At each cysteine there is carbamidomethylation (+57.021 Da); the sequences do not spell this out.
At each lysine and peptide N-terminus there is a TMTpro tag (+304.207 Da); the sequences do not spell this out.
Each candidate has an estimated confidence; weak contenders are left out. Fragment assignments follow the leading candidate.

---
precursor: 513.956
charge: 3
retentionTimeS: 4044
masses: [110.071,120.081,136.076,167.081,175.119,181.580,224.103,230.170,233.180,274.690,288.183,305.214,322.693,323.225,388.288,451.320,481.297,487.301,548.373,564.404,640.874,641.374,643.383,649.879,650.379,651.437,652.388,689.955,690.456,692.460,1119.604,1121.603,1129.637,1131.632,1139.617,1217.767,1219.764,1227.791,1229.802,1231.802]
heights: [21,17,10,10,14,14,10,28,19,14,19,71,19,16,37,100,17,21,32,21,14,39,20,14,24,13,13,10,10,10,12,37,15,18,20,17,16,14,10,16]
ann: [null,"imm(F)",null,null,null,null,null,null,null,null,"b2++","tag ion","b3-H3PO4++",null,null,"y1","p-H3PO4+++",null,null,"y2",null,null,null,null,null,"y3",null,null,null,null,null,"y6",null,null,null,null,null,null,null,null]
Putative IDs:
- NRS[Phospho]FSLK (confidence 70%)
- AY[Phospho]RNSIK (confidence 30%)
Neutral mass: 1538.846 Da

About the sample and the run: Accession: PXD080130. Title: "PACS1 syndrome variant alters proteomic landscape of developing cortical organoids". The sample originates from Homo sapiens. Sample details: material: cortical organoids. Protein cleavage by trypsin. Instrument: Orbitrap Fusion Lumos; fragmentation: HCD.